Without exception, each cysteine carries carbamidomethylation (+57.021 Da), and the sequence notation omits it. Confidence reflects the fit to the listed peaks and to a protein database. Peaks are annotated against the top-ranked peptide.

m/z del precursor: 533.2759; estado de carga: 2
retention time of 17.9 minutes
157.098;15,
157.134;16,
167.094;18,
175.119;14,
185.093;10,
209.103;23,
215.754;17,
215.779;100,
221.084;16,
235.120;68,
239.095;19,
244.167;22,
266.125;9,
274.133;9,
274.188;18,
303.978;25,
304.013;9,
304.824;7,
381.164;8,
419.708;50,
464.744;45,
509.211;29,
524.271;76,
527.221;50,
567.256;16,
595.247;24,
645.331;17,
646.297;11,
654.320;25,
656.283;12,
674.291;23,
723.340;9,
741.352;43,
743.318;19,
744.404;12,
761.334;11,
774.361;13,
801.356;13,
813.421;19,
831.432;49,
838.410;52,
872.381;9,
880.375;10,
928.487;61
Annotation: 175.119 y1; 235.120 b2; 274.188 y2; 464.744 y8++; 524.271 precursor-H2O++; 645.331 y5; 646.297 b6-NH3; 744.404 y6; 774.361 b7-H2O; 813.421 y7-H2O; 831.432 y7; 928.487 y8
Interpretation: HPSVNQEVR (high)
Chemical formula: C44H72N16O15 | Monoisotopic mass: 1064.5363 Da | Bond coverage: 6 of 8 | Protein match: Metal transporter (CNNM3, F1N293) | Location: 572-580 | Taxon: Bos taurus | Measured neutral mass: 1064.537 Da | Residues whose order the peaks leave open: N5-E7

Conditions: The sample originates from Bos taurus. Conditions of this sample: material: testes parenchyma. Protease used: trypsin. The measurements used Q Exactive as the mass spectrometer and HCD for fragmentation.